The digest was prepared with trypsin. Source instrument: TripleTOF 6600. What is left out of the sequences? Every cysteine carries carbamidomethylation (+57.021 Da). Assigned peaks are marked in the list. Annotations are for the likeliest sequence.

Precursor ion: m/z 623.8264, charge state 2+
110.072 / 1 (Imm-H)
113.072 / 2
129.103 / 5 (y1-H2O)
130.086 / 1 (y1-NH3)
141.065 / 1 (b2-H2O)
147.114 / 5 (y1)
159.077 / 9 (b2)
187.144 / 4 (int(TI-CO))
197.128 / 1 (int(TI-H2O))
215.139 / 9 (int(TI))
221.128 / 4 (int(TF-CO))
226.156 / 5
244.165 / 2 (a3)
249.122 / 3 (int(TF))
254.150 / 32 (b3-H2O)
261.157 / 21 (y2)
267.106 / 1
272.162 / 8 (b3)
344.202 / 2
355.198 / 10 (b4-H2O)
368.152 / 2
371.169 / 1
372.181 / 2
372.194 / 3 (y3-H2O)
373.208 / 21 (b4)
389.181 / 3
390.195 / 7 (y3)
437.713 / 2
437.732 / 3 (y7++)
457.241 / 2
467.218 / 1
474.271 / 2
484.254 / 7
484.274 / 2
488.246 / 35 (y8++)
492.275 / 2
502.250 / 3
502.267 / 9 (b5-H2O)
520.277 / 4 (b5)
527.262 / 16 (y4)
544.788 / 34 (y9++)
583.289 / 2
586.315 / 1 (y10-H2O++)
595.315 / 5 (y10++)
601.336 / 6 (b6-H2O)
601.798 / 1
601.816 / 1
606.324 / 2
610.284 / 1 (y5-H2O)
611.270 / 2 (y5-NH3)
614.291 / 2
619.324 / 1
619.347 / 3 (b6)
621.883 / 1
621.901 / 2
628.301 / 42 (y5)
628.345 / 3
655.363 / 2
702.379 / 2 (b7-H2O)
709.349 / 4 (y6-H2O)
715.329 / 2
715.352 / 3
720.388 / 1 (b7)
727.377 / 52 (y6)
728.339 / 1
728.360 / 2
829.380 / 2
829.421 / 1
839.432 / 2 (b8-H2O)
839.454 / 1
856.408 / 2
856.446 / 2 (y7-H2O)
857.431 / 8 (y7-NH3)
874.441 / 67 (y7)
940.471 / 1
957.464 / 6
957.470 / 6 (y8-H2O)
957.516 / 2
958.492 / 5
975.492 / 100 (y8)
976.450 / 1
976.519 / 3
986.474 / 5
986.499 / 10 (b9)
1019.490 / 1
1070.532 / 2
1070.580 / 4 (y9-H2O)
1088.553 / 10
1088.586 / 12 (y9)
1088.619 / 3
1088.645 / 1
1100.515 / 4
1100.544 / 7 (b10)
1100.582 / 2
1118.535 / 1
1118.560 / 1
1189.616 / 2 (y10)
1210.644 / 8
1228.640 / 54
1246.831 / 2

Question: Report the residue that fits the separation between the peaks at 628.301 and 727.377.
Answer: Peak-to-peak difference 99.076; matches valine (V), residue mass 99.068.

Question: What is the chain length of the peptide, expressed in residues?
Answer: It has 11 residues.

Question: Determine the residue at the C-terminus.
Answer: Lysine [K].

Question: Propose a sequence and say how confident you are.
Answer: GTITFVTHENK (near certain)

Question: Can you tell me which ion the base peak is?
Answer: m/z 975.492 is assigned as y8, that is, the last 8 residues (TFVTHENK), charge 1+.